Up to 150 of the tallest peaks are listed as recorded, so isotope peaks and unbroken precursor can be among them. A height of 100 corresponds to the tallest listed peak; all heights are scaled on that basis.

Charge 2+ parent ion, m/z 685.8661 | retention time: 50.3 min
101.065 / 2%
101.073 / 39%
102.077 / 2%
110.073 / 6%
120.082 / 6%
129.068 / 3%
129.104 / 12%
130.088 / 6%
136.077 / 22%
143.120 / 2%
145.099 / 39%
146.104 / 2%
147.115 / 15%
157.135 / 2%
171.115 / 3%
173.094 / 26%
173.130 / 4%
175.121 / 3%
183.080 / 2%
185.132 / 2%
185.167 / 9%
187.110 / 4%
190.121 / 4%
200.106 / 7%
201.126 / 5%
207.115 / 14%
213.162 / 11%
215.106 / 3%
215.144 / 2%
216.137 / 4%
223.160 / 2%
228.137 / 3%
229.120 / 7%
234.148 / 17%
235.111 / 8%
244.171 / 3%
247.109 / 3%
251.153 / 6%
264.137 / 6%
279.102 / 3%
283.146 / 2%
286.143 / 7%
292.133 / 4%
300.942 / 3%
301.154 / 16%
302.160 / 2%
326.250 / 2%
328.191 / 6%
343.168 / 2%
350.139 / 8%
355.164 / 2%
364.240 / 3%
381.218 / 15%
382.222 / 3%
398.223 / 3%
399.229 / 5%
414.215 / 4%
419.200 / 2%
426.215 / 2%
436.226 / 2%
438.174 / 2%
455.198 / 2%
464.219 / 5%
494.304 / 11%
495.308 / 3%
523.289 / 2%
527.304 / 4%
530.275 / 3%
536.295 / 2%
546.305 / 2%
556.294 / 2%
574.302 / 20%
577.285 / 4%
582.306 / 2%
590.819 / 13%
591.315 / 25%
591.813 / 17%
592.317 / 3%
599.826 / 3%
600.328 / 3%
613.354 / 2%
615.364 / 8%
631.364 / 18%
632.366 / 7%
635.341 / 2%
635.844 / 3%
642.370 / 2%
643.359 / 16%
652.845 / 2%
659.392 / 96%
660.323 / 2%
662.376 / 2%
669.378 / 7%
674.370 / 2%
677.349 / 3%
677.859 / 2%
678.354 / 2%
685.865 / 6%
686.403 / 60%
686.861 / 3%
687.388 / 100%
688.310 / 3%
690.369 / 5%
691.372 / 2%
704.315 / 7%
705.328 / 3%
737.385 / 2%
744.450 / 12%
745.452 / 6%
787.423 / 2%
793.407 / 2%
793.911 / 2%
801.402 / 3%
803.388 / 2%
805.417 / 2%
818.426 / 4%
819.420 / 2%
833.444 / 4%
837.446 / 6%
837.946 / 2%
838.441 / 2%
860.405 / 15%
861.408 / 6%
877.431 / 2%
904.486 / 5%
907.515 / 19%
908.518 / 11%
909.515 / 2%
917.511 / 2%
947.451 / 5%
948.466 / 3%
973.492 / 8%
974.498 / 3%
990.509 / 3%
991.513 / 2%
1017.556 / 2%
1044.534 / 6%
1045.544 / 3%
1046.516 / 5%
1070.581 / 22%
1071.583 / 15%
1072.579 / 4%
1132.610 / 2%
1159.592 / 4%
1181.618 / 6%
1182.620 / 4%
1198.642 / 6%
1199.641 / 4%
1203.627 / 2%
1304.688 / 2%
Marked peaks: 147.115 (y1 +K), 234.148 (y2 +S), 381.218 (y3 +F), 494.304 (y4 +L), 631.364 (y5 +H), 744.450 (y6 +L), 907.515 (y7 +Y), 1070.581 (y8 +Y), 1198.642 (y9 +Q), 599.826 (y9++), 635.341 (y10++ +A), 173.094 (b2 +TA), 301.154 (b3 +Q), 464.219 (b4 +Y), 877.431 (b7 +YLH), 990.509 (b8 +L), 129.104 (y1-H2O), 130.088 (y1-NH3), 216.137 (y2-H2O), 613.354 (y5-H2O), 1181.618 (y9-NH3), 590.819 (y9-H2O++), 591.315 (y9-NH3++), 283.146 (b3-H2O), 860.405 (b7-NH3), 973.492 (b8-NH3), 145.099 (a2), 436.226 (a4), 677.349 (precursor-NH3++), 685.865 (precursor++), 364.240 (int LHL), 398.223 (int HLF), 455.198 (int QYY), 527.304 (int YLHL), 577.285 (int YYLH), 101.073 (immonium Q), 110.073 (immonium H), 120.082 (immonium F), 136.077 (immonium Y), 102.077 (immonium Q iso1), 146.104 (a2 iso1), 302.160 (b3 iso1), 382.222 (y3 iso1), 495.308 (y4 iso1), 591.813 (y9-NH3++ iso1), 592.317 (y9-NH3++ iso2), 600.328 (y9++ iso1), 632.366 (y5 iso1), 635.844 (y10++ iso1), 745.452 (y6 iso1), 861.408 (b7-NH3 iso1), 908.518 (y7 iso1), 909.515 (y7 iso2), 974.498 (b8-NH3 iso1), 991.513 (b8 iso1), 1071.583 (y8 iso1), 1072.579 (y8 iso2), 1182.620 (y9-NH3 iso1), 1199.641 (y9 iso1)
Likeliest peptide: TAQYYLHLFSK
Posterior probability: 99%
PTMs: none
Molecular formula: C66H95N15O17
Monoisotopic mass: 1369.7030 Da
Precursor mass error: +10.7 ppm
Cleavages seen: 10 of 10
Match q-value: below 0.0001
Measured neutral mass: 1369.718 Da
Apparently also in the isolation window: AYDVAYATADLAGDVTDKAK [z=3] - 235.111 (b2), 350.139 (b3), 833.444 (y8), 904.486 (y9), 1304.688 (y13)

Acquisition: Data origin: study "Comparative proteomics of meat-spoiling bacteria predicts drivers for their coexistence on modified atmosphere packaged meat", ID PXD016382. Experimental condition: material: bacterial cells; medium: meat simulation medium; time: exponential growth phase. Protease for the digest: trypsin. MS instrument: Q Exactive HF-X | fragmentation: HCD.